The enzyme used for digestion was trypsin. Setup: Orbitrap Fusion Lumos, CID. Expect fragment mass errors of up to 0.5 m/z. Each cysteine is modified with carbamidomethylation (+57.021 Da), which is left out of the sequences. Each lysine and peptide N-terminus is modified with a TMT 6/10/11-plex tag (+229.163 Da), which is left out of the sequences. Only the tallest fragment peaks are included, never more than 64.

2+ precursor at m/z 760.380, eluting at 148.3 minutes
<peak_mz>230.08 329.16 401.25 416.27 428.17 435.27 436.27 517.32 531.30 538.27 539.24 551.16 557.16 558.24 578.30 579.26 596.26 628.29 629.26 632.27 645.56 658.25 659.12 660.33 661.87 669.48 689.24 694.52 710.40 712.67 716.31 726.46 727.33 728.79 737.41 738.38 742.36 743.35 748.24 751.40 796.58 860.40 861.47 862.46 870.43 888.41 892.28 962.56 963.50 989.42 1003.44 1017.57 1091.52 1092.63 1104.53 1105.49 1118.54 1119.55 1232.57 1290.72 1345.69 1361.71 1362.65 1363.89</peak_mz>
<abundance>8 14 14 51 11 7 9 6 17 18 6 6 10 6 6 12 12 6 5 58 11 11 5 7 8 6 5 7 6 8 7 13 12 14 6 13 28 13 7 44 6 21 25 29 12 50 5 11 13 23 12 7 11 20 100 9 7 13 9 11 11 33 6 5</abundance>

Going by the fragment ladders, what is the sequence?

Converting the precursor at m/z 760.380 (2+) to neutral mass gives 1518.745 Da.

y ions, from the C-terminus, starting at water plus a proton (19.018):
y? 531.30: +512.28 = unidentified residues
y? 660.33: +129.03 = E
y? 888.41: +228.08 = maybe D + L/I, or E + V, or M + P, or N + N; order not shown
y? 1003.44: +115.03 = D
y? 1104.53: +101.09 = T
Interval from the last y ion to the full peptide (MH+): 415.22 = W with the terminal +229.16

Reading the b ions from the N-terminus, with a proton (1.007) as the start:
b2 517.32: +516.31 = maybe M + R, or T + W, after taking off the terminal +229.16; order not shown
b3 632.27: +114.95 = D
b5 860.40: +228.13 = maybe D + L/I, or E + V, or M + P, or N + N; order not shown
b6 989.42: +129.02 = E
b8 1232.57: +243.15 = maybe D + Q, or E + N, or G + W, or R + S; order not shown
b9 1345.69: +113.12 = L/I
Interval from the last b ion to the full peptide (MH+ less H2O): 156.05 = R

Putting the steps together: WTD(228.13 Da)E(243.15 Da)LR. This is not a full sequence. L = Leu or Ile.

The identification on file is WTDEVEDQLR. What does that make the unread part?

EV weighs 228.111, for the gap of 228.13.
DQ weighs 243.086, for the gap of 243.15.
Its calculated mass is 1518.752 Da, and the precursor gives 1518.745.

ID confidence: firm
Explained peaks: 1104.53: y9; 632.27: b3; 416.27: y3 or b1; 888.41: y7; 751.40: prec-H2O^2; 742.36: y6-NH3; 989.42: b6; 860.40: b5; 531.30: y4; 1003.44: y8; 870.43: y7-H2O; 1345.69: b9; 1105.49: y9+i; 1232.57: b8; 660.33: y5; 517.32: b2